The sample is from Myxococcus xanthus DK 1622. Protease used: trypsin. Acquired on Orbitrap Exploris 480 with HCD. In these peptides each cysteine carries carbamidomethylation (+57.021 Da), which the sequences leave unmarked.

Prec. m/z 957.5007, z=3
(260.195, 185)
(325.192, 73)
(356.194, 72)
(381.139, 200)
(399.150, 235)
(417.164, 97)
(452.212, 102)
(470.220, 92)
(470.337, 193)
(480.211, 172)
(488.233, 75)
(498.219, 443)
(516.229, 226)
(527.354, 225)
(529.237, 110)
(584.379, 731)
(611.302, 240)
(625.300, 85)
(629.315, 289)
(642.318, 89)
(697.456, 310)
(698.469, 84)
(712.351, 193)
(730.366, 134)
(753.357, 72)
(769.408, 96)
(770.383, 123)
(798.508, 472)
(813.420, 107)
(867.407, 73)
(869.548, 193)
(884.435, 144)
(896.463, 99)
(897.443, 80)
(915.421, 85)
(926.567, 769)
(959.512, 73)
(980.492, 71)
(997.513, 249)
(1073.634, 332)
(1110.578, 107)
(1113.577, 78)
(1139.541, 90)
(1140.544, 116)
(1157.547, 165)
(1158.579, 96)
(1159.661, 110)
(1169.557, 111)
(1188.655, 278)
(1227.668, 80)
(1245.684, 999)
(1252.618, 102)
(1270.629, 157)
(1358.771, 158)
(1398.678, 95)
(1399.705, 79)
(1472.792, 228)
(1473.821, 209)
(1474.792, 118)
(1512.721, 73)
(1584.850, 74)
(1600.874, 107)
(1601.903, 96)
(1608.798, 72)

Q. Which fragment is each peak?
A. 260.195 y(2), 356.194 int(NQL), 399.150 b(4)-H2O, 417.164 b(4), 470.337 y(4), 488.233 a(5), 498.219 b(5)-H2O, 516.229 b(5), 527.354 y(5), 584.379 y(6), 611.302 b(6)-H2O, 629.315 b(6), 697.456 y(7), 712.351 b(7)-H2O, 730.366 b(7), 798.508 y(8), 869.548 y(9), 897.443 b(9)-H2O, 926.567 y(10), 1073.634 y(11), 1139.541 b(11)-H2O, 1140.544 b(11)-H2O M+1, 1157.547 b(11), 1188.655 y(12), 1227.668 y(24)²⁺, 1245.684 y(13), 1252.618 b(12)-H2O, 1270.629 b(12), 1358.771 y(14), 1398.678 b(13), 1472.792 y(15), 1512.721 b(14), 1600.874 y(16), 1608.798 b(15)-NH3

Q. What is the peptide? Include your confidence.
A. EEGTVITGQNQLQNLGDFGATLGGPILK
Confidence: 99%
Next best: none in contention

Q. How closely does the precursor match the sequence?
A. theoretical_mz=957.5013; error=-0.7 ppm.

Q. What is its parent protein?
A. TonB-dependent transporter Oar (oar, P38370), residues 271 to 298.

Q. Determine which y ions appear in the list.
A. y2, y4, y5, y6, y7, y8, y9, y10, y11, y12, y13, y14, y15, y16 and y24.

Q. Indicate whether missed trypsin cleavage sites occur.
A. Zero missed sites.